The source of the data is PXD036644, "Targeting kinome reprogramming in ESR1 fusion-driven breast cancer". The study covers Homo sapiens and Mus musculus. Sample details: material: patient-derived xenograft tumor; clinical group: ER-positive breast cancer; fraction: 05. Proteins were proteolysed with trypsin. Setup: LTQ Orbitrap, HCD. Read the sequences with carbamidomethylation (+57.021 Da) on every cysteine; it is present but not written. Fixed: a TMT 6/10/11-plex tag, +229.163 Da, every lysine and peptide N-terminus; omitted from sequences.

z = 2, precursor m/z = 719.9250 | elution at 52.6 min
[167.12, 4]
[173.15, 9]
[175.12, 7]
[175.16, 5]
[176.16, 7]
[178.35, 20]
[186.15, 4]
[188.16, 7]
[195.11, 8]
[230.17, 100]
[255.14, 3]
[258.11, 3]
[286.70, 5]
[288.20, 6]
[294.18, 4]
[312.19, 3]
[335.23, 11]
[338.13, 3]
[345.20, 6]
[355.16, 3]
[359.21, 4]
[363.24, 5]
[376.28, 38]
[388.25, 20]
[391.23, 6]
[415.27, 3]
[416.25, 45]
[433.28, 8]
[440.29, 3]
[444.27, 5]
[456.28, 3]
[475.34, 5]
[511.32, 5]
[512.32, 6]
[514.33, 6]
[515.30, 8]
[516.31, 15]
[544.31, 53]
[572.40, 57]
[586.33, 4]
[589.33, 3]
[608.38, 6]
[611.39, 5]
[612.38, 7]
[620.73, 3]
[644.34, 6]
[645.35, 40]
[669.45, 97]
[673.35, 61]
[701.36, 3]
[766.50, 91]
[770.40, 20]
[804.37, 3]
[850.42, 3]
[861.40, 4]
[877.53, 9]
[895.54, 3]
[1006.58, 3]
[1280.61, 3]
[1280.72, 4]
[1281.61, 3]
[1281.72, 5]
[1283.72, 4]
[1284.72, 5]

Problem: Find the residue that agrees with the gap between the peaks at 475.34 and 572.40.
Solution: The observed gap, 97.06, agrees with the residue mass of proline (P), 97.05.

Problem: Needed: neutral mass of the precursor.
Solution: Take the m/z, subtract 1.00728, multiply what remains by 2, and you get 1437.835 Da.

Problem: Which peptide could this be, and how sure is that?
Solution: WQEPPPVK (confident, 99%)

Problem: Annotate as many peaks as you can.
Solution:
  376.28 y1
  475.34 y2
  572.40 y3
  669.45 y4
  335.23 y4++
  766.50 y5
  895.54 y6
  416.25 b1
  544.31 b2
  673.35 b3
  770.40 b4
  877.53 y6-H2O
  1006.58 y7-NH3
  850.42 b5-NH3
  388.25 a1
  516.31 a2
  645.35 a3
  167.12 PP-CO internal
  195.11 PP internal
  258.11 QE internal
  294.18 PPV internal
  355.16 QEP internal
  391.23 PPPV internal
  230.17 cleaved tag

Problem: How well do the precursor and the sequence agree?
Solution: Calc. m/z 719.9266, error -2.2 ppm.

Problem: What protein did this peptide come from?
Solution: U4/U6 small nuclear ribonucleoprotein Prp31 (PRPF31, Q8WWY3, Homo sapiens), residues 331 to 338; the same sequence is also encoded elsewhere (other genes: 1).